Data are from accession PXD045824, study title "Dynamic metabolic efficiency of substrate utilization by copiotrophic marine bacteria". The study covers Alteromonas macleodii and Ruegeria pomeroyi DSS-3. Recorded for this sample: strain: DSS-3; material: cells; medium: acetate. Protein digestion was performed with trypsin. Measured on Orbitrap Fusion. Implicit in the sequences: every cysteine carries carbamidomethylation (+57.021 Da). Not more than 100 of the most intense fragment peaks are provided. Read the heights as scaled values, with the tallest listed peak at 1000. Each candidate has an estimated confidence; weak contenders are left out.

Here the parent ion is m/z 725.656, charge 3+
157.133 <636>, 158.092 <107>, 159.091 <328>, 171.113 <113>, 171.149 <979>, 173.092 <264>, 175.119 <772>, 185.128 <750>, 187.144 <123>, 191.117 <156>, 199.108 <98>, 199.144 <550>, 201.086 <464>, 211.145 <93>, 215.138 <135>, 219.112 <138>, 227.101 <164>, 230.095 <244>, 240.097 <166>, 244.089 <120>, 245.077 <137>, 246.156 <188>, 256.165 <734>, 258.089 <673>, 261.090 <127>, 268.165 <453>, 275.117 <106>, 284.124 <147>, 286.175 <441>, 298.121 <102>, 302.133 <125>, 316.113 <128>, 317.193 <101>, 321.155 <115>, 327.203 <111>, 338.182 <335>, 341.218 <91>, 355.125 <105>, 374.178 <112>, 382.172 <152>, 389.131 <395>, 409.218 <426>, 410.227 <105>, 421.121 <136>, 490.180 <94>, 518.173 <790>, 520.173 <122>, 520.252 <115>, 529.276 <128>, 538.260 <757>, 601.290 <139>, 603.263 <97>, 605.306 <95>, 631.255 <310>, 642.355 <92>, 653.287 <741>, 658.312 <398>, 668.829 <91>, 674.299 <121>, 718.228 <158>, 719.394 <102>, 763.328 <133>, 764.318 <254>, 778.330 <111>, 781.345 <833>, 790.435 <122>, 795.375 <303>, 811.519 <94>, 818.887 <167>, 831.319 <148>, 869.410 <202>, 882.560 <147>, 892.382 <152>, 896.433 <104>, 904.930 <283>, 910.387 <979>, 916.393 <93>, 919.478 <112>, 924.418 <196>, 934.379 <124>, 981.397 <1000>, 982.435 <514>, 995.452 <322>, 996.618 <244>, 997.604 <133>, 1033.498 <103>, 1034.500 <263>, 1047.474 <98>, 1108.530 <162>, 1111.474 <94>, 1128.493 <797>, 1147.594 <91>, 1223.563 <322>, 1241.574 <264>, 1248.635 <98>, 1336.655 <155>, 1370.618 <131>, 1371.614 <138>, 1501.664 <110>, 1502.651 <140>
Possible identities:
1) VVSMPCMELFAEQDEAYR (near certain)
Modifications: only the fixed ones; Molecular formula: C93H143N23O31S3; Calculated monoisotopic mass: 2173.9482 Da; Explained intensity: 48%; Source protein: Transketolase (tkt, Q5LSA3); Location: 583-600; Species: Ruegeria pomeroyi; Precursor neutral mass: 2173.946 Da; Order not fixed by the main ion series: M4-C6, F10-A11
What each peak is: 158.09 = y(1)-NH3, 171.15 = a(2), 175.12 = y(1), 199.14 = b(2), 268.17 = b(3)-H2O, 286.18 = b(3), 316.11 = internal DEA, 321.16 = y(2)-NH3, 338.18 = y(2), 382.17 = y(6)-H2O²⁺, 389.13 = internal MPC, 409.22 = y(3), 421.12 = internal CME, 518.17 = internal PCME, 520.17 = internal MPCM, 520.25 = y(4)-H2O, 538.26 = y(4), 631.26 = internal PCMEL, 653.29 = y(5), 674.30 = b(6), 763.33 = y(6)-H2O, 764.32 = y(6)-NH3, 778.33 = internal PCMELF, 781.35 = y(6), 892.38 = y(7)-H2O, 910.39 = y(7), 934.38 = b(8), 1111.47 = y(9)-NH3, 1128.49 = y(9), 1223.56 = y(10)-H2O, 1241.57 = y(10), 1370.62 = y(11), 1371.61 = y(11) iso1, 1501.66 = y(12)